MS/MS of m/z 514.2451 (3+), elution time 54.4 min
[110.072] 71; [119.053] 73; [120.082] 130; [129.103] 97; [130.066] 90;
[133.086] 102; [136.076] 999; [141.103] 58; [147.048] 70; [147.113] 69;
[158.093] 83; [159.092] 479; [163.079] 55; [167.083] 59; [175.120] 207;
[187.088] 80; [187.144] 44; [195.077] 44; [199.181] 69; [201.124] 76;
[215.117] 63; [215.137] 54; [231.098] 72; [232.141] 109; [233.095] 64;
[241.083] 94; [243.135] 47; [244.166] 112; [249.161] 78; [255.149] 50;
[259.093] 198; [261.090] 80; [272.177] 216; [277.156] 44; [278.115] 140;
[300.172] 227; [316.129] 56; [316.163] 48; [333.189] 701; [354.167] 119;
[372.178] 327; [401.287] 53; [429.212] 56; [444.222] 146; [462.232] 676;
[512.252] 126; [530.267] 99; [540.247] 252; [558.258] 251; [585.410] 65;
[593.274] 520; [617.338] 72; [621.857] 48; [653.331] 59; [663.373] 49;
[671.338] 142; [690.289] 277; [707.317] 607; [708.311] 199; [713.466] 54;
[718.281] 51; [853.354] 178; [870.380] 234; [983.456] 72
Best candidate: EELWIYNMETGR
Confidence: 0.99
Modified residues: none
Theoretical neutral mass: 1539.7028 Da
Explained intensity: 77%
Backbone bonds with an ion: 10 of 11
Source protein: Kelch domain-containing protein 2 (KLHDC2, Q9Y2U9)
Position in protein: 66-77
Measured neutral mass: 1539.713 Da
Fragment assignments: 136.076 (Imm-Y); 333.189 (y3); 462.232 (y4); 707.317 (y6); 593.274 (y5); 159.092 (Imm-W); 372.178 (b3); 690.289 (y6-17); 540.247 (b4-18); 558.258 (b4); 870.380 (y7); 300.172 (int(LW)); 272.177 (int(LW-28)); 175.120 (y1); 259.093 (b2); 853.354 (y7-17); 444.222 (y4-18); 671.338 (b5); 278.115 (int(YN)); 232.141 (y2); 530.267 (a4); 241.083 (b2-18); 158.093 (y1-17); 261.090 (int(ME)); 249.161 (int(IY-28)); 983.456 (y8); 231.098 (a2); 233.095 (int(ME-28)); 215.117 (y2-17); 653.331 (b5-18); 429.212 (int(ELW)); 316.163 (y3-17); 243.135 (int(EL)); 277.156 (int(IY))

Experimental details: Source organism: Homo sapiens. The enzyme used for digestion was trypsin. Fragmentation was carried out by HCD.